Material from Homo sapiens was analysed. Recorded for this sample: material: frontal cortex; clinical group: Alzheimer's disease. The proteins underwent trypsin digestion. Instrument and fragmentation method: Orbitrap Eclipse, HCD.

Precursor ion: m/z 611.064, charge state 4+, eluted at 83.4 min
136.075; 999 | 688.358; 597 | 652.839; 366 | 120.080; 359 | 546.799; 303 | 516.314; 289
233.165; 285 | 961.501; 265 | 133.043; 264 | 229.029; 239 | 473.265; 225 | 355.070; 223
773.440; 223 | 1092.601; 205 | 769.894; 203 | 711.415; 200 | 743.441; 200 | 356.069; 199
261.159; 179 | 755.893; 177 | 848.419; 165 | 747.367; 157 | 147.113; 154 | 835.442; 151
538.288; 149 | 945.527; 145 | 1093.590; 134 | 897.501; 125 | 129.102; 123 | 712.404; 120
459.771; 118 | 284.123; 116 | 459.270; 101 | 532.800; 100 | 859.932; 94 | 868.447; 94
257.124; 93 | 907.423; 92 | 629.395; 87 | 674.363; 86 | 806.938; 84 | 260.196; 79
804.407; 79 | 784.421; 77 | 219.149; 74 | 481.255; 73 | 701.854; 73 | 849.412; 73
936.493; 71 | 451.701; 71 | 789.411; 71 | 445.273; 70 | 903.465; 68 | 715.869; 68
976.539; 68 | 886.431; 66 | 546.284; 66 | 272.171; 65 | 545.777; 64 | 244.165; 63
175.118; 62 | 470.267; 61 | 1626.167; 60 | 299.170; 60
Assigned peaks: imm F (120.080); y1-H2O (129.102); imm C(cam) (133.043); imm Y (136.075); y1 (147.113); internal ANA (257.124); y2 (260.196); internal PDA (284.123); internal NLA (299.170); y4 (445.273); b4 (470.267); b8++ (473.265); y5 (516.314); b9-NH3++ (538.288); b9++ (546.799); y6 (629.395); b11++ (652.839); b12++ (688.358); b6 (711.415); y7 (743.441); b13++ (769.894); y8-NH3 (886.431); y8 (903.465); b8 (945.527); b9 (1092.601)
Top hit: RAIELQPHFPDAYC(cam)NLANALK (prob. 0.99)
Modifications: carbamidomethylation on C14
Calculated monoisotopic mass: 2440.2321 Da
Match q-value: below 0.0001
Protein: UDP-N-acetylglucosamine--peptide N-acetylglucosaminyltransferase 110 kDa subunit (OGT, O15294)
Taxon: Homo sapiens
Measured neutral mass: 2440.227 Da